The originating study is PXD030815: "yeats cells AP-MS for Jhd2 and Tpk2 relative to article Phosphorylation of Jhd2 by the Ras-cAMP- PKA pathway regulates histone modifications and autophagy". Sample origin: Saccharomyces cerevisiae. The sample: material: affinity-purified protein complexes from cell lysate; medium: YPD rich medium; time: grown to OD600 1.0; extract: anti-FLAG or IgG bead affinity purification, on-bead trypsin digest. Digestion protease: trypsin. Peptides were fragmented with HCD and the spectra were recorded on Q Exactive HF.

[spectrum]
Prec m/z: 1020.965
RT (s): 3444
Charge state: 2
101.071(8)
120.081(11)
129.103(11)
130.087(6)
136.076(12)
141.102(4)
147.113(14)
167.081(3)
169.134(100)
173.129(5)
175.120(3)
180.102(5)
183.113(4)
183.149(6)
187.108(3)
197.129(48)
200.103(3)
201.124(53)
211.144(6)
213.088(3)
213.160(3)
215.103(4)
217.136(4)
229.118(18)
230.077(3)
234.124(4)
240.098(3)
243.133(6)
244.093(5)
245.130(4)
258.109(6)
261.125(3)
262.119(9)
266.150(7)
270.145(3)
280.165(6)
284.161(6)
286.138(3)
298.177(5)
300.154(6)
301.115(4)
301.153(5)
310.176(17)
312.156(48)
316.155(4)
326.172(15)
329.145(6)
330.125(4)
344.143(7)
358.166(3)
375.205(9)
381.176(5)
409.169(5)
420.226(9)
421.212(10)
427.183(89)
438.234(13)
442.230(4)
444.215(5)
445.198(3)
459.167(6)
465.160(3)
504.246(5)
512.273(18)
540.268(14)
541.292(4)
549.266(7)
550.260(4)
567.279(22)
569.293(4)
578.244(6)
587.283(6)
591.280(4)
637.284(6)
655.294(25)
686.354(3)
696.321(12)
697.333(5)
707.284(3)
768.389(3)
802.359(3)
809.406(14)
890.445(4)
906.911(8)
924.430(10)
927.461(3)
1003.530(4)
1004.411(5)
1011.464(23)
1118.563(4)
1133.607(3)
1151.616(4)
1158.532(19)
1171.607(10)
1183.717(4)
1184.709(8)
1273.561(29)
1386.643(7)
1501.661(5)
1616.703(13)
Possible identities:
1. DIPVDDIDFSDLEEQYK (prob. 0.99)
Formula: C90H133N19O35
Theoretical neutral mass: 2039.9211 Da
Source protein: Eukaryotic translation initiation factor 3 subunit B (PRT1, P06103)
Species: Saccharomyces cerevisiae
Fragment matches: internal PVDD at 427.183 | a2 at 201.124 | internal PVD at 312.156 | y10 at 1273.561 | b6 at 655.294 | y8 at 1011.464 | y4 at 567.279 | y9 at 1158.532 | b2 at 229.118 | a5 at 512.273 | y2 at 310.176 | b3 at 326.172 | y6 at 809.406 | b5 at 540.268 | y1 at 147.113 | y3 at 438.234 | y13 at 1616.703 | y5 at 696.321 | immonium Y at 136.076 | y1-H2O at 129.103 | immonium F at 120.081 | y7 at 924.430 | y3-NH3 at 421.212 | y3-H2O at 420.226 | y15²⁺ at 906.911 | immonium Q at 101.071 | y11 at 1386.643 | y4-H2O at 549.266 | internal DDI at 344.143 | y1-NH3 at 130.087 | y10²⁺ at 637.284 | a3 at 298.177 | y12 at 1501.661 | internal DFSD at 465.160